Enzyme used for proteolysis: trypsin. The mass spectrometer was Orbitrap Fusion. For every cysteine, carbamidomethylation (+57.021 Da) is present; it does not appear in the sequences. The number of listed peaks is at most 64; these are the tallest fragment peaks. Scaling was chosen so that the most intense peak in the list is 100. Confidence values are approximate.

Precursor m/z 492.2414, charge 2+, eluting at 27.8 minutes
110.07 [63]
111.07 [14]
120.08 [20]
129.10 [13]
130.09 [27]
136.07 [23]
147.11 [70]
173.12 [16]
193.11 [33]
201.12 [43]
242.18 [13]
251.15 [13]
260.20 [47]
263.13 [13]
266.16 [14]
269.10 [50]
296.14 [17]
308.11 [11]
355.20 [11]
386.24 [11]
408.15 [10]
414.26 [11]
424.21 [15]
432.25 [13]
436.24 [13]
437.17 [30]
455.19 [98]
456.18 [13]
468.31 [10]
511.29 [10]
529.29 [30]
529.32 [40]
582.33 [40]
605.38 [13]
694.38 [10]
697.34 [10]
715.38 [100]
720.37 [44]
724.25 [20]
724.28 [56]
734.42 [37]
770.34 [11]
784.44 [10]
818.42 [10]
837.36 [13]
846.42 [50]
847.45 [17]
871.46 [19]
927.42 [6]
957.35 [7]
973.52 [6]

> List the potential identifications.
* HMWPGDIK, 99%

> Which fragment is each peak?
147.11,y1
260.20,y2
432.25,y4
529.29,y5
715.38,y6
846.42,y7
269.10,b2
455.19,b3
724.28,b6
837.36,b7
129.10,y1-H2O
130.09,y1-NH3
511.29,y5-H2O
437.17,b3-H2O
110.07,immonium H

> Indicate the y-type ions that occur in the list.
y1, y2, y4, y5, y6 and y7.